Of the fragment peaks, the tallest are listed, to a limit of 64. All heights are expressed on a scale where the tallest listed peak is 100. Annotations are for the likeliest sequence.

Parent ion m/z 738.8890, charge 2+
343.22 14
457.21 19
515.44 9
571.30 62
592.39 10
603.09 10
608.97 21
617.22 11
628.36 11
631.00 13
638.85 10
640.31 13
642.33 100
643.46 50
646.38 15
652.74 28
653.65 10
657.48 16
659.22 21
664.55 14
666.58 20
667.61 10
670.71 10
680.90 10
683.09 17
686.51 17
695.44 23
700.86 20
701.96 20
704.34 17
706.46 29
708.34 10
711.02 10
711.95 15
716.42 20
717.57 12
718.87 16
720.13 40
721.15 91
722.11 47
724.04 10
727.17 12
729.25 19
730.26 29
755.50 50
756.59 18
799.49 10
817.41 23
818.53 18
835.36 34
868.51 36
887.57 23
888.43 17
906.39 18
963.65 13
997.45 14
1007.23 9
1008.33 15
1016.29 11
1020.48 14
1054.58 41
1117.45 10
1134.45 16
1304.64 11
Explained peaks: {"y(3) +PVK": 343.22, "y(4) +N": 457.21, "y(5) +N": 571.30, "y(6) +A": 642.33, "y(7) +L": 755.50, "y(8) +L": 868.51, "y(9) +E": 997.45, "y(10) +G": 1054.58, "y(12) +SY": 1304.64, "b(8)": 835.36, "b(9) +A": 906.39, "b(10) +N": 1020.48, "b(11) +N": 1134.45, "b(7)-H2O": 704.34, "b(8)-H2O": 817.41, "b(11)-NH3": 1117.45, "y(6) isotope": 643.46, "y(7) isotope": 756.59}
Hits:
#1 ATSYGELLANNPVK: 0.99
Modifications: none
Elemental formula: C65H105N17O22
Monoisotopic mass: 1475.7620 Da
Mass error: +1.0 ppm
Backbone bonds with an ion: 9 of 13
Order taken from the database: A1-T2, S3-Y4, P12-K14

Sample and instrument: Proteins were proteolysed with trypsin. Run on LTQ Orbitrap Velos, fragmented with CID. Expect fragment mass errors of up to 0.5 m/z.